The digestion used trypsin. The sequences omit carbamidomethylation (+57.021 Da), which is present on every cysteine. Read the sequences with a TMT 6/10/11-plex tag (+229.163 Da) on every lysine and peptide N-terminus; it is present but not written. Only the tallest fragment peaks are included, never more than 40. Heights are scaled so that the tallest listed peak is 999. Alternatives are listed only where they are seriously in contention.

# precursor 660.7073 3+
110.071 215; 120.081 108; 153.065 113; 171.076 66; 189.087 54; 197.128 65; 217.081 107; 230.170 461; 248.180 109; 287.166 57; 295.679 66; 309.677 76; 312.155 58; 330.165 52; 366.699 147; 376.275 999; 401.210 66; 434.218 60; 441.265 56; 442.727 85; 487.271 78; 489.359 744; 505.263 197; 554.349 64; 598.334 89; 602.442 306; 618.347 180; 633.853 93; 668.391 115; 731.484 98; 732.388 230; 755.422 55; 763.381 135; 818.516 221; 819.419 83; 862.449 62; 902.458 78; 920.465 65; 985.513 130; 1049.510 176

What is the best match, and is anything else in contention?
M[+15.9949]QLNSTEISELIK
Est. probability: 0.99

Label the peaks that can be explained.
ST-H2O internal 171.076, ST internal 189.087, SE internal 217.081, intact tag 230.170, EIS-H2O internal 312.155, EIS internal 330.165, y1 376.275, b2-CH4SO 441.265, y2 489.359, b2 505.263, b3-CH4SO 554.349, y3 602.442, b3 618.347, b4-CH4SO 668.391, y4 731.484, b4 732.388, b5-CH4SO 755.422, y5 818.516, b5 819.419, b6-H2O 902.458, b6 920.465, b7-CH4SO 985.513, b7 1049.510

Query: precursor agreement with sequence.
Since the calculated m/z is 660.7078, the error works out to -0.7 ppm.

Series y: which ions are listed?
y1, y2, y3, y4 and y5.